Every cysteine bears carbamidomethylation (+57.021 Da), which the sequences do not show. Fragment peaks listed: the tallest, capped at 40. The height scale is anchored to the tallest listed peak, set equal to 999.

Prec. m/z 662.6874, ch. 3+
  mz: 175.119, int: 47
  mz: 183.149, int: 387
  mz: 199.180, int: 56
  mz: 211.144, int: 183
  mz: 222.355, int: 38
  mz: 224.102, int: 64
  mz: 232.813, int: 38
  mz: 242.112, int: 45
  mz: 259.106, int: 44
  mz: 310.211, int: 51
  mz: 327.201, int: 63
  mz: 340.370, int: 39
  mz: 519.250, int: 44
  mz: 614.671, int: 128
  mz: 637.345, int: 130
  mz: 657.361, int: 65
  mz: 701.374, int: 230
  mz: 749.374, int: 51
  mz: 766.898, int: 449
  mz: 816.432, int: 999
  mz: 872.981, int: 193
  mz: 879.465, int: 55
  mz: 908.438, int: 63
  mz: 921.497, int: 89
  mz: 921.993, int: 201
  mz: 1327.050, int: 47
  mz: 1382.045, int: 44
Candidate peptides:
#1 GSPIVMQGSLLRDESQLR, 90%
Modifications: none; Formula: C83H144N26O28S; Error: +2.0 ppm; Explained intensity: 78%; Backbone bonds with an ion: 7 of 17; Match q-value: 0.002; Organism: Ramazzottius varieornatus; Neutral mass: 1985.040 Da; Order not shown by the fragments: G1-S2, G8-L17
Interpreted peaks: {"y1": 175.119, "int. PI-CO": 183.149, "int. PI": 211.144, "b3-H2O": 224.102, "b3": 242.112, "int. PIV": 310.211, "y16+++": 614.671, "y11++": 637.345, "y12++": 701.374, "y13++": 766.898, "y14++": 816.432, "y15++": 872.981, "y16++": 921.497}

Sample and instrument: The study's record names Ramazzottius varieornatus and Hypsibius exemplaris. The sample: material: storage cells; treatment: starved 48 h. The digestion used trypsin. The mass spectrometer used was Orbitrap Exploris 480, with HCD as the fragmentation method.